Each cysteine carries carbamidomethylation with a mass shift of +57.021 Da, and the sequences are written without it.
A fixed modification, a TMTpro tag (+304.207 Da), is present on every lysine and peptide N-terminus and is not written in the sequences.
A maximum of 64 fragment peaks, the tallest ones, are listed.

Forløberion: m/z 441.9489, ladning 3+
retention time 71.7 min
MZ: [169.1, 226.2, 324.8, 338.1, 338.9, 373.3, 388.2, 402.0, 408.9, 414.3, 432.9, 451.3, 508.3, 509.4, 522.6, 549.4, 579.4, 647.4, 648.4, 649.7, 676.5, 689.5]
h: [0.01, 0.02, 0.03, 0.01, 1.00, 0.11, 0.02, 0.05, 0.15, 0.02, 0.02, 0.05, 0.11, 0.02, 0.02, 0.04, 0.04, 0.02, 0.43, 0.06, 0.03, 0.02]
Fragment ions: 451.3 = y1, 508.3 = y2, 579.4 = y3, 676.5 = y4, 338.9 = y4^2+, 549.4 = b2, 648.4 = b3, 324.8 = b3^2+, 373.3 = b4^2+, 408.9 = b5^2+, 509.4 = y2 isotope
Match: LMVPAGK
Confidence: firm, 99%
Molecular formula: C48[13C]14H108N10[15N]4O14S | Error: +0.6 ppm | Intensity explained: 88% | From protein: Dehydrogenase/reductase SDR family member 1 (Dhrs1, Q99L04) | Location: 137-143 | Protein's organism: Mus musculus | Precursor neutral mass: 1322.825 Da | Stretches of unproven order: L1-M2

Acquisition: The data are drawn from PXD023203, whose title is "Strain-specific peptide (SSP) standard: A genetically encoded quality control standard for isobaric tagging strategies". In terms of species, the sample is from Mus musculus. Recorded for this sample: material: liver; mixed channels: liver from 8 mouse strains (129S1/SvImJ, A/J, C57BL/6J, CAST/EiJ, NOD/ShiLtJ, NZO/HlLtJ, PWK/PhJ, WSB/EiJ). The protein sample was treated with trypsin for digestion. Run on Orbitrap Eclipse, fragmented with CID. The fragment scans are low resolution (about ±0.5 m/z).